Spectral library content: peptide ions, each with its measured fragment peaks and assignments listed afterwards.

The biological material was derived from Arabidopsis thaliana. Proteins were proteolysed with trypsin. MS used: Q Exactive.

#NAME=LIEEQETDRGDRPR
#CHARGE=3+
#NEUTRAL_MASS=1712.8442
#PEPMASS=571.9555
#Ion m/z	rel_int	Ion
129.103	6
136.076	4
152.056	6
178.054	5
199.181	100	a2
210.025	20
214.640	3	y3^2
227.177	23	b2
272.172	13	y2
296.925	14
370.203	4	y6-17^2
372.176	4	IEE internal
378.714	25	y6^2
428.273	18	y3
436.230	24	y7^2
486.747	4	y8^2
542.265	4	y9-18^2
542.754	4	y9-17^2
606.301	4	y10-18^2
606.788	7	y10-17^2
615.307	4	y10^2
661.812	4
666.298	15
670.815	5	y11-18^2
671.318	7	y11-17^2
679.824	16	y11^2
714.326	22
723.331	6
726.337	16
727.325	4
734.836	13
735.339	64	y12-18^2
743.838	16
744.346	95	y12^2
791.884	17	y13-18^2
800.892	33	y13^2
1060.429	13
Conf.: 99%

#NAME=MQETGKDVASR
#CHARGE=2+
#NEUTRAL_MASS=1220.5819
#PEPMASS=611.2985
#Ion m/z	rel_int	Ion
91.058	3
104.053	37	imm. M
129.102	6
149.045	3
149.074	31
167.055	7
175.119	6	y1
221.085	8
239.094	24
243.079	13	b2-17
258.109	7	QE internal
260.106	44	b2
262.152	2	y2
281.051	2
285.009	14
299.061	19
333.188	8	y3
355.069	68
356.070	100
373.080	3
374.081	6
389.149	15	b3
415.037	3
416.039	8
417.228	3	y8^2
419.997	9
432.256	22	y4
472.745	8	y9-18^2
481.745	3	y9^2
490.054	3
527.767	3
528.261	7
536.773	15	y10-18^2
537.266	26	y10-17^2
545.778	12	y10^2
547.210	2
547.285	20	y5
551.262	3
593.782	13
594.935	2
596.781	2
602.293	11	precursor-18^2
675.379	8	y6
732.401	30	y7
815.441	2	y8-18
833.448	50	y8
944.481	9	y9-18
962.488	53	y9
1073.512	3
1090.542	3	y10
Conf.: 99%

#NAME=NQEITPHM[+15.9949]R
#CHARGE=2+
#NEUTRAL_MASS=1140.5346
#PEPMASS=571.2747
#Ion m/z	rel_int	Ion
87.056	16	a1
132.077	64
226.082	44	b2-17
243.108	100	b2
278.637	10	y4^2
338.097	12
355.126	28	b3-17
372.151	46	b3
492.267	47	y4-64
519.243	10
556.270	79	y4
593.317	63	y5-64
657.312	68	y5
706.401	54	y6-64
770.399	52	y6
835.436	41	y7-64
899.430	34	y7
Conf.: 95%

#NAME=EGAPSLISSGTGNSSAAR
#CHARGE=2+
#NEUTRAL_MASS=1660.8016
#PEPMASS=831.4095
#Ion m/z	rel_int	Ion
116.071	2
129.102	5
136.076	1
147.112	1
157.097	2	PS-28 internal
167.082	9	PS-18 internal
175.119	4	y1
178.053	6
185.092	8	PS internal
187.071	5	b2
202.118	4
210.025	12
212.021	1
212.103	1
226.155	2
258.108	2	b3
280.165	11	PSL-18 internal
297.188	1
298.176	18	PSL internal
325.186	1
326.173	1
337.150	1	b4-18
349.190	1
371.193	1
383.264	8
406.173	8
408.223	2
411.259	7	PSLI internal
424.183	6	b5-18
426.234	2
442.199	1	b5
466.230	1
491.260	5	y5
498.291	2	PSLIS internal
509.275	2
513.277	4
519.258	7
527.286	4	a6
537.264	9	b6-18
555.275	7	b6
640.365	3	a7
650.355	2	b7-18
654.384	2
662.327	7	y7
668.360	2	b7
685.356	1
693.856	2	y15-18^2
702.857	23	y15^2
703.369	7
763.371	5	y8
820.389	19	y9
907.422	24	y10
958.438	2
976.436	4	y11-18
994.454	100	y11
1025.546	9
1089.533	4	y12-18
1107.539	54	y12
1220.628	12	y13
1307.641	9	y14
1404.713	7	y15
Conf.: 99%

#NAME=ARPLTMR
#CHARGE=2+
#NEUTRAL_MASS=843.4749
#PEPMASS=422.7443
#Ion m/z	rel_int	Ion
60.056	2
70.066	20	imm. P
70.069	1
72.082	1
74.061	2	imm. T
86.097	5	imm. L/I
89.072	2
103.076	1
104.053	14	imm. M
112.087	11	imm. R-17
113.072	6
115.087	11
116.071	4
130.098	1
138.067	1
141.103	1
158.093	12	y1-17
169.098	5
174.070	1
175.119	46	y1
183.125	1
183.150	5
185.104	6
186.124	5
210.026	1
211.119	100	b2-17
211.142	4
212.020	1
228.146	45	b2
233.096	2	TM internal
246.157	1
270.170	2	b5^2
289.135	7	y2-17
300.171	2	y5-18^2
306.160	4	y2
309.176	38	y5^2
312.192	4	PLT internal
357.703	3
378.713	10	y6-17^2
387.228	5	y6^2
390.181	4	y3-17
393.221	2
400.732	13
407.208	9	y3
413.739	5	precursor-18^2
414.234	4	precursor-17^2
438.283	6	b4
520.292	4	y4
521.316	4	b5-18
539.331	10	b5
599.335	1	y5-18
600.317	2	y5-17
617.345	52	y5
617.447	2
626.344	1
642.373	6	a6
670.370	6	b6
688.385	1
Conf.: 99%